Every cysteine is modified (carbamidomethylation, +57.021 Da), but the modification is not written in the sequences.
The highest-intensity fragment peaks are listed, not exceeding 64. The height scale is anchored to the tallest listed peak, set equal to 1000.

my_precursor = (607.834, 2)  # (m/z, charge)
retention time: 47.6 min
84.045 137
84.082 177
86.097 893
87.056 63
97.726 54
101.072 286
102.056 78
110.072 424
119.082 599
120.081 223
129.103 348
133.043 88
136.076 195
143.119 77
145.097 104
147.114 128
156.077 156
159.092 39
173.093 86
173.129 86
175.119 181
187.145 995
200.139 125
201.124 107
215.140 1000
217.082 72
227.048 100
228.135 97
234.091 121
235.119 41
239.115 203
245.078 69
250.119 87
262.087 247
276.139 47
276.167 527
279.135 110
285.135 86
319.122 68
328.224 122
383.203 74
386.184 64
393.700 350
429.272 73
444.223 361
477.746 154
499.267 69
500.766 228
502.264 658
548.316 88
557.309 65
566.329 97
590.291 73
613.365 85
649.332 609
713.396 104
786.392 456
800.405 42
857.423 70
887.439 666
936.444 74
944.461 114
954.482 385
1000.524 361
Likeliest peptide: TLITHFPETR
ID confidence: 99%
Modifications: none | Theoretical neutral mass: 1213.6455 Da | Explained intensity: 65% | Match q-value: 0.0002 | From protein: phosphoenolpyruvate carboxykinase (GTP) (NEMVEDRAFT_v1g166171, A7S417) | Location: 213-222 | Taxon: Nematostella vectensis | Residues the ladder does not order: P7-E8
Fragment annotation: 175.119 y1, 276.167 y2, 502.264 y4, 649.332 y5, 786.392 y6, 393.700 y6(2+), 887.439 y7, 444.223 y7(2+), 1000.524 y8, 500.766 y8(2+), 557.309 y9(2+), 215.140 b2, 328.224 b3, 429.272 b4, 566.329 b5, 713.396 b6, 548.316 b5-18, 187.145 a2, 239.115 TH internal, 285.135 HF internal, 386.184 THF internal, 499.267 ITHF internal, 84.045 E-18 immonium, 86.097 L/I immonium, 102.056 E immonium, 110.072 H immonium, 120.081 F immonium

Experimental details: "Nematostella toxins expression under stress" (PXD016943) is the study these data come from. Sample source (organism): Nematostella vectensis. Recorded for this sample: material: whole polyps (3 females pooled); strain: North Carolina population; treatment: control (20 °C, normal conditions). Proteolysis: trypsin. Instrument: Q Exactive (fragmentation by HCD).